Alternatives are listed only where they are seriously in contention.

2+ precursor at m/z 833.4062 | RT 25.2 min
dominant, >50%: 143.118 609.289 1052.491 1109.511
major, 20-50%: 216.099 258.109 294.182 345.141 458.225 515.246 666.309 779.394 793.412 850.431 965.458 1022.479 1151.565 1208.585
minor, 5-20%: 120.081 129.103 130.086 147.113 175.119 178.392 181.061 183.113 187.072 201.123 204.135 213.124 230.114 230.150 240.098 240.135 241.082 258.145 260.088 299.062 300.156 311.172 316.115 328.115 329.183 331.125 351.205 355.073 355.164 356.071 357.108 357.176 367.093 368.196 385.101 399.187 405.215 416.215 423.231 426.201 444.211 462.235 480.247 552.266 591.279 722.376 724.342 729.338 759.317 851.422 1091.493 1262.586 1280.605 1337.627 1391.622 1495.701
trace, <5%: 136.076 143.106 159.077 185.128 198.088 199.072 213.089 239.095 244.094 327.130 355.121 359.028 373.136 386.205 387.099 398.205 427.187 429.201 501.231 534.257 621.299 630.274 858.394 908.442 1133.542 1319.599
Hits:
  (+57.02)-ISQEVSGDALGEEFK [tentative, 40%]
  (+57.02)-LSQEVSGDALGEEFK [tentative, 40%]
These differ only by I and L, which have the same mass.
Annotated peaks (first sequence): a(1) 143.118, y(10) 1052.491, y(5) 609.289, y(11) 1151.565, int. SQE 345.141, y(7) 793.412, y(9) 965.458, y(2) 294.182, int. QE 258.109, b(4) 515.246, int. SQ 216.099, y(1)-H2O 129.103, int. SQEV 444.211, y(12) 1280.605, int. QEV 357.176, y(6) 722.376, y(3)-H2O 405.215, y(1) 147.113, b(3)-H2O 368.196, int. SGDA 331.125, y(14) 1495.701, y(3) 423.231, y(13)-NH3 1391.622, imm(F) 120.081, b(2) 258.145, b(2)-H2O 240.135, int. GEE 316.115, y(4) 552.266, int. QE-H2O 240.098, a(2) 230.150, int. SGD 260.088, y(12)-H2O 1262.586, y(1)-NH3 130.086, int. QE-CO 230.114, int. DAL 300.156, int. DA 187.072, y(5)-H2O 591.279, int. GDA 244.094, int. SQ-H2O 198.088, y(8) 908.442, int. SQE-H2O 327.130, y(11)-H2O 1133.542, b(3) 386.205, int. AL 185.128, int. LGEE 429.201, y(4)-H2O 534.257, int. DA-CO 159.077

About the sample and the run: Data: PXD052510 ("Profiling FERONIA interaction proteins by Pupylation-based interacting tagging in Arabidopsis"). The biological material was derived from Arabidopsis thaliana. Conditions of this sample: strain: Col-0; extract: anti-FLAG immunoprecipitation of pupylated proteins. The proteins were cleaved with trypsin. Fragmentation was carried out by HCD, with Orbitrap Fusion Lumos as the instrument.